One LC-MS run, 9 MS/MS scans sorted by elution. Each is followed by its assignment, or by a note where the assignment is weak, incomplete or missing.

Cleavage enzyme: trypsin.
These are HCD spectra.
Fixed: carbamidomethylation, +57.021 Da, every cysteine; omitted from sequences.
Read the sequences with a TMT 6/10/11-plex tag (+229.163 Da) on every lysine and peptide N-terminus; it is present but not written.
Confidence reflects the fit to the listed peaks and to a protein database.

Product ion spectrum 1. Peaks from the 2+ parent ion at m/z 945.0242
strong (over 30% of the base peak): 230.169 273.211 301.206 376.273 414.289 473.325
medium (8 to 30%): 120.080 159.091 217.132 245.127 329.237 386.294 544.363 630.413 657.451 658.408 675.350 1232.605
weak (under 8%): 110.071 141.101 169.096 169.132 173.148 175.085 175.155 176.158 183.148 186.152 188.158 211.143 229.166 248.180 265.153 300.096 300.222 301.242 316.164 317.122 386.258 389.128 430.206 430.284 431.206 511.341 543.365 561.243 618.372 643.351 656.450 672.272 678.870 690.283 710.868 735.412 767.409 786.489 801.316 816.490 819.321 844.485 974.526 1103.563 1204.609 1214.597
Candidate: ALPFW[+15.9949]NEEIAPK - low, 40%
Peak assignments:
| m/z | ion |
|---|---|
| 120.080 | imm(F) |
| 141.101 | AP-28 internal |
| 159.091 | imm(W) |
| 169.096 | AP internal |
| 183.148 | LP-28 internal |
| 211.143 | LP internal |
| 217.132 | PF-28 internal |
| 230.169 | tag ion |
| 245.127 | PF internal |
| 273.211 | a1 |
| 301.206 | b1 |
| 317.122 | W[+15.9949]N internal |
| 376.273 | y1 |
| 386.294 | a2 |
| 414.289 | b2 |
| 473.325 | y2 |
| 511.341 | b3 |
| 544.363 | y3 |
| 561.243 | PFW[+15.9949]N internal |
| 630.413 | a4 |
| 657.451 | y4 |
| 658.408 | b4 |
| 690.283 | PFW[+15.9949]NE internal |
| 786.489 | y5 |
| 819.321 | PFW[+15.9949]NEE internal |
| 974.526 | b6 |
| 1103.563 | b7 |
| 1204.609 | a8 |
| 1214.597 | b8-18 |
| 1232.605 | b8 |

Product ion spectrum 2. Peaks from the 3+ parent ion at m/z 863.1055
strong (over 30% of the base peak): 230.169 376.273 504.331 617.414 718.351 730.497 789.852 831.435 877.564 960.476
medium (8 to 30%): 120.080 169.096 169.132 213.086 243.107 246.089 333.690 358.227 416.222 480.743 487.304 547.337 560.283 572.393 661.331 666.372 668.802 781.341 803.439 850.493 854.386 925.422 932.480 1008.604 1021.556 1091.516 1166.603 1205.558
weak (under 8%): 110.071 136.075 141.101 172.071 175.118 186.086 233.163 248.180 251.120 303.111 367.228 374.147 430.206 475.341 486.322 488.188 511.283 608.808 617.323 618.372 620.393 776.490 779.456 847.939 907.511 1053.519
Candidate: QSDTGLEMNMGNAMFLLQK isolated at M+1 - high, 99%
Calculated mass: 2585.3057 Da | Intensity explained: 70% | Backbone bonds with an ion: 14 of 18 | Order taken from the database: S2-D3, M10-A13
Peak assignments:
| m/z | ion |
|---|---|
| 120.080 | imm(F) |
| 172.071 | GN internal |
| 186.086 | NA internal |
| 230.169 | tag ion |
| 243.107 | GNA internal |
| 246.089 | MN internal |
| 303.111 | NMG internal |
| 358.227 | b1 |
| 374.147 | MGNA internal |
| 376.273 | y1 |
| 486.322 | y2-18 |
| 487.304 | y2-17 |
| 504.331 | y2 |
| 560.283 | b3 |
| 617.414 | y3 |
| 661.331 | b4 |
| 718.351 | b5 |
| 730.497 | y4 |
| 803.439 | a6 |
| 831.435 | b6 |
| 877.564 | y5 |
| 932.480 | a7 |
| 960.476 | b7 |
| 1008.604 | y6 |
| 1091.516 | b8 |
| 1205.558 | b9 |

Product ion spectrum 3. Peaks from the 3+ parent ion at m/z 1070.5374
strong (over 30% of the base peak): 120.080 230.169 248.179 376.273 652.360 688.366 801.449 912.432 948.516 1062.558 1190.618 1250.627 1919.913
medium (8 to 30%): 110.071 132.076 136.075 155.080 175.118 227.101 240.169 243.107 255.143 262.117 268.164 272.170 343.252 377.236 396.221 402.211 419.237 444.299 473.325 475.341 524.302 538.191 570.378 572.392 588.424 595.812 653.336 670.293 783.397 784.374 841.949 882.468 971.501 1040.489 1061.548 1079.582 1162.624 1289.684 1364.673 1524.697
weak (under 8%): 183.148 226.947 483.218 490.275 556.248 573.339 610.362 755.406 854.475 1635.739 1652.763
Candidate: LTEDLFNQVPGIQCNPLQGAMYAFPR isolated at M+1 - high, 99%
Calculated mass: 3207.6048 Da | Intensity explained: 67% | Backbone bonds with an ion: 21 of 25 | Order taken from the database: P10-I12, P16-L17, G19-A20
Peak assignments:
| m/z | ion |
|---|---|
| 120.080 | imm(F) |
| 136.075 | imm(Y) |
| 155.080 | PG internal |
| 175.118 | y1 |
| 230.169 | tag ion |
| 243.107 | NQ internal |
| 255.143 | y2-17 |
| 262.117 | FN internal |
| 268.164 | PGI internal |
| 272.170 | y2 |
| 343.252 | b1 |
| 396.221 | PGIQ internal |
| 402.211 | y3-17 |
| 419.237 | y3 |
| 444.299 | b2 |
| 490.275 | y4 |
| 556.248 | PGIQC internal |
| 573.339 | b3 |
| 653.336 | y5 |
| 670.293 | PGIQCN internal |
| 688.366 | b4 |
| 784.374 | y6 |
| 801.449 | b5 |
| 912.432 | y8 |
| 948.516 | b6 |
| 1040.489 | y9 |
| 1062.558 | b7 |
| 1162.624 | a8 |
| 1190.618 | b8 |
| 1250.627 | y11 |
| 1289.684 | b9 |
| 1364.673 | y12 |
| 1524.697 | y13 |
| 1635.739 | y14-17 |
| 1652.763 | y14 |
| 1919.913 | y17 |

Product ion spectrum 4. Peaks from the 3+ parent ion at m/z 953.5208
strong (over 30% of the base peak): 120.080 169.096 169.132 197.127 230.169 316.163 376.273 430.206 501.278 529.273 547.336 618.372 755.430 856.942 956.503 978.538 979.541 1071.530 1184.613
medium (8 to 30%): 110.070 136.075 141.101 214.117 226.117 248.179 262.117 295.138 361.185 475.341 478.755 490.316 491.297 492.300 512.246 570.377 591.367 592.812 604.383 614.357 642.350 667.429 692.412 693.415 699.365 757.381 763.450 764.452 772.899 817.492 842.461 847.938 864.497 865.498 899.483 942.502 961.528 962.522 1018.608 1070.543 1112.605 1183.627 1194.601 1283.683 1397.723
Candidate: YVVTATNPAGSFVAYATVNVLDK - fairly high, 90%
Calculated mass: 2857.5631 Da | Intensity explained: 23% | Backbone bonds with an ion: 10 of 22 | Order taken from the database: Y1-V2, P8-V18, N19-V20
Peak assignments:
| m/z | ion |
|---|---|
| 120.080 | imm(F) |
| 136.075 | imm(Y) |
| 230.169 | tag ion |
| 376.273 | y1 |
| 491.297 | y2 |
| 492.300 | b2 |
| 591.367 | b3 |
| 604.383 | y3 |
| 692.412 | b4 |
| 763.450 | b5 |
| 817.492 | y5 |
| 864.497 | b6 |
| 978.538 | b7 |

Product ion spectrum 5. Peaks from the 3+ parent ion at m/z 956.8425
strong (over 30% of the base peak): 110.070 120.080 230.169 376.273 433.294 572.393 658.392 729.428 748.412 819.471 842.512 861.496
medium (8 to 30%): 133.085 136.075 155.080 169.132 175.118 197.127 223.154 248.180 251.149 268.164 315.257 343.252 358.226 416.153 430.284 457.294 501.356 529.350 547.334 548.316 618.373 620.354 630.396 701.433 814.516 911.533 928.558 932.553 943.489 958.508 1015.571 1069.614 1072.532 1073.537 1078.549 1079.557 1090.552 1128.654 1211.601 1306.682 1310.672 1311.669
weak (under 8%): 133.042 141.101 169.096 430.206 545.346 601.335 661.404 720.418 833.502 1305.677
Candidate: QVYQLPGLFCYAQHIASIDGK isolated at M+2 - fairly high, 95%
Calculated mass: 2865.5253 Da | Intensity explained: 47% | Backbone bonds with an ion: 14 of 20 | Order taken from the database: P6-G7, F9-Q13, A16-S17
Peak assignments:
| m/z | ion |
|---|---|
| 110.070 | imm(H) |
| 120.080 | imm(F) |
| 133.042 | imm(C(cam)) |
| 136.075 | imm(Y) |
| 230.169 | tag ion |
| 268.164 | LPG internal |
| 358.226 | b1 |
| 376.273 | y1 |
| 433.294 | y2 |
| 457.294 | b2 |
| 548.316 | y3 |
| 620.354 | b3 |
| 661.404 | y4 |
| 720.418 | a4 |
| 748.412 | b4 |
| 819.471 | y6 |
| 833.502 | a5 |
| 861.496 | b5 |
| 932.553 | y7 |
| 1015.571 | b7 |
| 1069.614 | y8 |
| 1128.654 | b8 |

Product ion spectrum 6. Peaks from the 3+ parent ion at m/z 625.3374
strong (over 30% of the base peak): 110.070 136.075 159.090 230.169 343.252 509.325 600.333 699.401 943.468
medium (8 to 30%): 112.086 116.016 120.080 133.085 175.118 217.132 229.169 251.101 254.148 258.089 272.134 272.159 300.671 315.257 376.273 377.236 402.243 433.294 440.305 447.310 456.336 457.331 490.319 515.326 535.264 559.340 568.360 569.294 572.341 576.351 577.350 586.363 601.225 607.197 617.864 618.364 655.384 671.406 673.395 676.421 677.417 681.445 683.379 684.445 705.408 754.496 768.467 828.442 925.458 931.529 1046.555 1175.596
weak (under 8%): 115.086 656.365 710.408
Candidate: LPCVEDYLS[-18.0106]AILNR - medium, 65%
Peak assignments:
| m/z | ion |
|---|---|
| 112.086 | imm(R-17) |
| 136.075 | imm(Y) |
| 175.118 | y1 |
| 230.169 | tag ion |
| 254.148 | LS[-18.0106]A internal |
| 258.089 | PC internal |
| 272.134 | y2-17 |
| 315.257 | a1 |
| 343.252 | b1 |
| 402.243 | y3 |
| 440.305 | b2 |
| 515.326 | y4 |
| 572.341 | a3 |
| 586.363 | y5 |
| 600.333 | b3 |
| 601.225 | PCVED internal |
| 655.384 | y6 |
| 671.406 | a4 |
| 699.401 | b4 |
| 768.467 | y7 |
| 828.442 | b5 |
| 925.458 | b6-18 |
| 931.529 | y8 |
| 943.468 | b6 |
| 1046.555 | y9 |
| 1175.596 | y10 |

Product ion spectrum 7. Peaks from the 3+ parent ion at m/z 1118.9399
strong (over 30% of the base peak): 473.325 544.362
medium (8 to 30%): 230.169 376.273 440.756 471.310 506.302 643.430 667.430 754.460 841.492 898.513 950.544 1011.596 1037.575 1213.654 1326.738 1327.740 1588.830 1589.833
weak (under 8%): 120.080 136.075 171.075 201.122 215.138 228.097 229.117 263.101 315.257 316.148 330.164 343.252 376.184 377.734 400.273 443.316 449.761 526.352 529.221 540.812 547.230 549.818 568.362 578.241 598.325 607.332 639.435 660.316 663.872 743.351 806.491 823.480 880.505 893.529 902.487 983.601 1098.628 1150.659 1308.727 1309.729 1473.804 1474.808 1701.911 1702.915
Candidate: LGAPVSSGLSDLFDLTSGVGTLSGSYVAPK isolated at M+1 - high, 99%
Calculated mass: 3352.8172 Da | Intensity explained: 90% | Backbone bonds with an ion: 25 of 29 | Order taken from the database: T16-V19, G20-T21
Peak assignments:
| m/z | ion |
|---|---|
| 120.080 | imm(F) |
| 136.075 | imm(Y) |
| 201.122 | LS internal |
| 215.138 | LT internal |
| 229.117 | DL internal |
| 230.169 | tag ion |
| 263.101 | FD internal |
| 315.257 | a1 |
| 316.148 | LSD internal |
| 330.164 | DLT internal |
| 343.252 | b1 |
| 376.184 | DLF internal |
| 376.273 | y1 |
| 400.273 | b2 |
| 443.316 | a3 |
| 471.310 | b3 |
| 473.325 | y2 |
| 526.352 | y3-18 |
| 544.362 | y3 |
| 568.362 | b4 |
| 639.435 | a5 |
| 643.430 | y4 |
| 667.430 | b5 |
| 754.460 | b6 |
| 806.491 | y5 |
| 823.480 | b7-18 |
| 841.492 | b7 |
| 880.505 | b8-18 |
| 893.529 | y6 |
| 898.513 | b8 |
| 950.544 | y7 |
| 983.601 | a9 |
| 1011.596 | b9 |
| 1037.575 | y8 |
| 1098.628 | b10 |
| 1150.659 | y9 |
| 1213.654 | b11 |
| 1308.727 | y11 |
| 1309.729 | y11 M+1 |
| 1326.738 | b12 |
| 1327.740 | b12 M+1 |
| 1473.804 | b13 |
| 1474.808 | b13 M+1 |
| 1588.830 | b14 |
| 1589.833 | b14 M+1 |
| 1701.911 | b15 |
| 1702.915 | b15 M+1 |

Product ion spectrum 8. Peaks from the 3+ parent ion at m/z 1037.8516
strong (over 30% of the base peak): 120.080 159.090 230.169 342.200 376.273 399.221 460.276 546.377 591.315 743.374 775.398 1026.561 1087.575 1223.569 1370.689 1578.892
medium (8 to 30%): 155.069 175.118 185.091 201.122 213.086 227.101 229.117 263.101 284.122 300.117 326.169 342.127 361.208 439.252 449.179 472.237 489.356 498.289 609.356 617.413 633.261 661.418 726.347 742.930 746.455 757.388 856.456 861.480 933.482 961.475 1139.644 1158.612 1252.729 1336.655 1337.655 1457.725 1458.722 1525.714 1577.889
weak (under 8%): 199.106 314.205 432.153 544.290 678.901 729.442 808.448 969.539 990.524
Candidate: MVMPSWFDLM[+15.9949]GLSPDAPEDEAGIK isolated at M+1 - fairly high, 90%
Calculated mass: 3109.5216 Da | Intensity explained: 65% | Backbone bonds with an ion: 18 of 23 | Order taken from the database: P4-S5, F7-D8, M10-L12, P14-D15
Peak assignments:
| m/z | ion |
|---|---|
| 120.080 | imm(F) |
| 159.090 | imm(W) |
| 185.091 | PS internal |
| 199.106 | PE-28 internal |
| 201.122 | LS internal |
| 213.086 | PD internal |
| 227.101 | PE internal |
| 229.117 | DL internal |
| 230.169 | tag ion |
| 263.101 | FD internal |
| 284.122 | PDA internal |
| 300.117 | SPD internal |
| 342.127 | PED internal |
| 361.208 | b1 |
| 376.273 | y1 |
| 449.179 | WFD internal |
| 460.276 | b2 |
| 489.356 | y2 |
| 544.290 | y8^2 |
| 546.377 | y3 |
| 591.315 | b3 |
| 617.413 | y4 |
| 633.261 | PSWFD internal |
| 746.455 | y5 |
| 757.388 | b5-18 |
| 775.398 | b5 |
| 861.480 | y6 |
| 933.482 | a6 |
| 961.475 | b6 |
| 990.524 | y7 |
| 1087.575 | y8 |
| 1158.612 | y9 |
| 1223.569 | b8 |
| 1336.655 | b9 |
| 1337.655 | b9 M+1 |
| 1370.689 | y11 |
| 1457.725 | y12 |
| 1458.722 | y12 M+1 |

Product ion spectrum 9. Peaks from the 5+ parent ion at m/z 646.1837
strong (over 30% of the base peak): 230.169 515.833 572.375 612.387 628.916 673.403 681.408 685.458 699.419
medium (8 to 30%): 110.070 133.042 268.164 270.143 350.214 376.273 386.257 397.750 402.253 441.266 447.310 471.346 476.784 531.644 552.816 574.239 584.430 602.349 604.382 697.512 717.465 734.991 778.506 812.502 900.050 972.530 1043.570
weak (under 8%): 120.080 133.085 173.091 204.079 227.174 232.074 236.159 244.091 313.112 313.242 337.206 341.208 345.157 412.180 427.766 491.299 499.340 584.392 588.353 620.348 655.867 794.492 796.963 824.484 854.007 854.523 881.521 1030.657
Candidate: ATPLSLCALTAVDQSVLLLKPEAK isolated at M+1 - high, 99%
Calculated mass: 3224.9027 Da | Intensity explained: 70% | Backbone bonds with an ion: 16 of 23 | Order taken from the database: A1-T2, P3-L4, L9-V12, D13-Q14, P21-E22
Peak assignments:
| m/z | ion |
|---|---|
| 133.042 | imm(C(cam)) |
| 173.091 | TA internal |
| 204.079 | CA-28 internal |
| 227.174 | LL internal |
| 230.169 | tag ion |
| 232.074 | CA internal |
| 244.091 | DQ internal |
| 337.206 | y4^2 |
| 345.157 | LCA internal |
| 376.273 | y1 |
| 402.253 | b2 |
| 447.310 | y2 |
| 471.346 | LK internal |
| 515.833 | y5^2 |
| 572.375 | y6^2 |
| 584.392 | a4 |
| 584.430 | LLK internal |
| 612.387 | b4 |
| 628.916 | y7^2 |
| 673.403 | y4 |
| 681.408 | b5-18 |
| 685.458 | y8^2 |
| 697.512 | LLLK internal |
| 699.419 | b5 |
| 734.991 | y9^2 |
| 778.506 | y10^2 |
| 794.492 | b6-18 |
| 812.502 | b6 |
| 900.050 | y12^2 |
| 972.530 | b7 |
| 1030.657 | y5 |
| 1043.570 | b8 |